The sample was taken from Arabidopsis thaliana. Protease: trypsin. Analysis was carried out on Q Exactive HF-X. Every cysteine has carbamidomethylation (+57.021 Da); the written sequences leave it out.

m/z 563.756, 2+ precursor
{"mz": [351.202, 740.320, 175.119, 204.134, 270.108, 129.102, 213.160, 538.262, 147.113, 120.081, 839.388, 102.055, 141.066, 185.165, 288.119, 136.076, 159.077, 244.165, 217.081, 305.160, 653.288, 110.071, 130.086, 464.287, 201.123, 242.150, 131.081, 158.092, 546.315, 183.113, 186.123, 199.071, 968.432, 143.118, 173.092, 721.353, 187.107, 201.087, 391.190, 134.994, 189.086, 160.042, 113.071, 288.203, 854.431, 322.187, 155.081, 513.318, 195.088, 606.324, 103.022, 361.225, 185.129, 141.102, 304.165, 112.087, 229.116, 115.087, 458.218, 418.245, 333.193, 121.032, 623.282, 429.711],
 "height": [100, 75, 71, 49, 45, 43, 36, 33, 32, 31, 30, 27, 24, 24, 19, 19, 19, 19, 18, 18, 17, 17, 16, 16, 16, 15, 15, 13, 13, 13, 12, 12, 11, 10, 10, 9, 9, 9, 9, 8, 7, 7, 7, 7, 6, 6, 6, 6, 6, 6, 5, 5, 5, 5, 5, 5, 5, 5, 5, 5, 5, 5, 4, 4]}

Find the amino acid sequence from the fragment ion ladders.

For precursor m/z 563.756 and charge 2+: neutral mass 1125.497 Da.

y ladder from the C-terminus, baseline water + proton = 19.018:
y1 175.119: +156.101 = R
y3 391.190: +216.071 = a gap that fits D + T, or E + S (order open)
y4 538.262: +147.072 = F
y5 653.288: +115.026 = D
y6 740.320: +87.032 = S
y7 839.388: +99.068 = V
y8 968.432: +129.044 = E
Last y ion to MH+: 158.07 = a gap that fits A + S, or G + T (order open)

Series: b; read from: N-terminus; start: a proton (1.007):
b2 159.077: +158.070 = a gap that fits A + S, or G + T (order open)
b3 288.119: +129.042 = E

That gives {158.070}EVSDF{216.071}R; these steps do not settle the rest.

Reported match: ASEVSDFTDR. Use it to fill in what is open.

158.070 Da is AS, whose residues add up to 158.069.
216.071 Da is TD, whose residues add up to 216.075.
Peptide mass: 1125.494 Da (calculated).

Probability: 99%
Interpreted peaks: 102.055: E immonium; 112.087: R-NH3 immonium; 120.081: F immonium; 131.081: a2; 141.066: b2-H2O; 158.092: y1-NH3; 159.077: b2; 175.119: y1; 270.108: b3-H2O; 288.119: b3; 391.190: y3; 538.262: y4; 653.288: y5; 740.320: y6; 839.388: y7; 968.432: y8